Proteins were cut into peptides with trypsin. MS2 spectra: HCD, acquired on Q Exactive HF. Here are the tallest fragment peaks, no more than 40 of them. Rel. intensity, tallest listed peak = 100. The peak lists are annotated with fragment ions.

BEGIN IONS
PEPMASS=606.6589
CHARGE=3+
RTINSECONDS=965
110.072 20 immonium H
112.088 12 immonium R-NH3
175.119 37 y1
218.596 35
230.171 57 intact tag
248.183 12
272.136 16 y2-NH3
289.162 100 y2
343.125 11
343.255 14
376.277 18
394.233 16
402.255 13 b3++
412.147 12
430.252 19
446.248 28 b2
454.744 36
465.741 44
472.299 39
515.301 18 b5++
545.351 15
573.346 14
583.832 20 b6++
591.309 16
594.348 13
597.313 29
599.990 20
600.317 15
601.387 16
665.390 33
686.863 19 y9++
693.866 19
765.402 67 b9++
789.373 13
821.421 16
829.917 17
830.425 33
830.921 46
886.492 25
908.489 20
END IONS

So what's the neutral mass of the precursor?
1816.955 Da, the result of (m/z minus 1.00728) times 3.

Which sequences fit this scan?
(tmt)-TDK(tmt)PEHFTDNR
Assignment confidence: very strong, 99%
Competing matches: n/a

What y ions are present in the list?
y1, y2 and y9.

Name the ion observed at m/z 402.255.
m/z 402.255 is labelled b3++, which refers to the first 3 residues (TDK), charge 2+.